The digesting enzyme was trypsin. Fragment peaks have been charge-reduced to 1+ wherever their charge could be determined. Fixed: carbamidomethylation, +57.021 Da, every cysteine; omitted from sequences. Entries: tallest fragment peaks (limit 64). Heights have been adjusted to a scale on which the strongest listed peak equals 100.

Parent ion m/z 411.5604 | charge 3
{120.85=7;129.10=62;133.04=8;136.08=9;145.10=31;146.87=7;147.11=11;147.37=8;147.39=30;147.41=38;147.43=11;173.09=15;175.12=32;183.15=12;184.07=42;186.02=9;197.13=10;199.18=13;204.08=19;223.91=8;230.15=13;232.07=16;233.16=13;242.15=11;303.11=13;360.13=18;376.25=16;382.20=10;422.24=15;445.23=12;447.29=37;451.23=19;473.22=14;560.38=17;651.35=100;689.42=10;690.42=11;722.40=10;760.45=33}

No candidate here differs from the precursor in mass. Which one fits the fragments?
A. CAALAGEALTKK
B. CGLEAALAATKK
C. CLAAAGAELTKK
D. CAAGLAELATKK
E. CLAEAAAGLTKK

D, peptide CAAGLAELATKK. b and y ions matched in the spectrum: 6 for A, 3 for B, 3 for C, 10 for D and 2 for E.

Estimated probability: 99%
Interpreted peaks:
147.11: y1
376.25: y3
447.29: y4
560.38: y5
689.42: y6
760.45: y7
232.07: b2
303.11: b3
360.13: b4
473.22: b5
129.10: y1-H2O
133.04: a1
204.08: a2
445.23: a5
242.15: int AGL